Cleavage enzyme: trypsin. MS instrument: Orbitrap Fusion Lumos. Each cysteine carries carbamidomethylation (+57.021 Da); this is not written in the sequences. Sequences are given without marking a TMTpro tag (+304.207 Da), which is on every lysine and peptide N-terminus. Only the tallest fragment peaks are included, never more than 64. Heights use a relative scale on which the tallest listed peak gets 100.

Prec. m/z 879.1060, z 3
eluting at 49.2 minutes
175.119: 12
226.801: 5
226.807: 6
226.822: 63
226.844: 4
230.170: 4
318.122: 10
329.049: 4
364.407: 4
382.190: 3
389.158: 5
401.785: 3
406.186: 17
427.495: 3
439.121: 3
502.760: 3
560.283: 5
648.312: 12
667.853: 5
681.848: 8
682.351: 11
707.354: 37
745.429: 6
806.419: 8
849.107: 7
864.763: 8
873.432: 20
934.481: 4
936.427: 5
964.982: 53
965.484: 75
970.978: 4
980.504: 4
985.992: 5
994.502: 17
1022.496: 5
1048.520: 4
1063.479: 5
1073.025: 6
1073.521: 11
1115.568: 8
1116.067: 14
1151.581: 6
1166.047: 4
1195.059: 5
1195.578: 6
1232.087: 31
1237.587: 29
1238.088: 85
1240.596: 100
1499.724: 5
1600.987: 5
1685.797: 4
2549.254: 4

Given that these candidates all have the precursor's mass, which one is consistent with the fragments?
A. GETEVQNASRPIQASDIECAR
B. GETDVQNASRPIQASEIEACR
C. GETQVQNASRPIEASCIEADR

Best fit: B

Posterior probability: 0.99
Fragment annotation:
175.119	y(1)
406.186	y(3)
648.312	y(5)
1063.479	y(9)
964.982	y(17)^2
1022.496	y(18)^2
1073.025	y(19)^2
707.354	b(4)
806.419	b(5)
934.481	b(6)
1048.520	b(7)
681.848	b(10)^2
994.502	b(16)^2
1115.568	b(18)^2
318.122	y(2)-17
389.158	y(3)-17
1499.724	y(13)-17
985.992	b(16)-17^2
873.432	precursor-17^3
682.351	b(10)^2 isotope
965.484	y(17)^2 isotope
1073.521	y(19)^2 isotope
1116.067	b(18)^2 isotope